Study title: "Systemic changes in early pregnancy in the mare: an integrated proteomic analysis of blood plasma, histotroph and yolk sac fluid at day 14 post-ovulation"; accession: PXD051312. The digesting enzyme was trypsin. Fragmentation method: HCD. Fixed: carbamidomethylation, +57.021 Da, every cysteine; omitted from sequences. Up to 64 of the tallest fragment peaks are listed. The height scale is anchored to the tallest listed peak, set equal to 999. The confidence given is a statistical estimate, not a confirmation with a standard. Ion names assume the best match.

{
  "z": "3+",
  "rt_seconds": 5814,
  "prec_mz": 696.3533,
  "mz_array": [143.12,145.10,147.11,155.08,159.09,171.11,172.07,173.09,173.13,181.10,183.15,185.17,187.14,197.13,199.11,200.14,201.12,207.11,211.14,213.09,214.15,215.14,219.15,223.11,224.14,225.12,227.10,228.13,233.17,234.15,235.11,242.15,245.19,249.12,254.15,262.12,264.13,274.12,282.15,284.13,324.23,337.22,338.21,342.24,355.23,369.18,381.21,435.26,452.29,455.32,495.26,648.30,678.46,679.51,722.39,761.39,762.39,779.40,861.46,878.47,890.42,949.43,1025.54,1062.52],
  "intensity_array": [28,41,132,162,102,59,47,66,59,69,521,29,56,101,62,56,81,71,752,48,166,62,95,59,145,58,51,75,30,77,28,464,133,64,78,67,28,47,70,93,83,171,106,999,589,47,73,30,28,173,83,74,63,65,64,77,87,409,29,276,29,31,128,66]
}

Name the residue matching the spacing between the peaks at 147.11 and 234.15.
Subtraction gives 87.04, which matches the residue mass of serine (S) (87.03).

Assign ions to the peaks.
147.11 -> y1+; 234.15 -> y2+; 381.21 -> y3+; 495.26 -> y4+; 722.39 -> y6+; 779.40 -> y7+; 878.47 -> y8+; 1025.54 -> y9+; 173.09 -> b2+; 949.43 -> b9+; 1062.52 -> b10+; 762.39 -> y7-NH3+; 155.08 -> b2-H2O+; 284.13 -> b3-H2O+; 145.10 -> a2+; 648.30 -> int. PTTSFN

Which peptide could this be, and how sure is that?
1) ATEPTTSFNLFVGNLNFSK (0.99)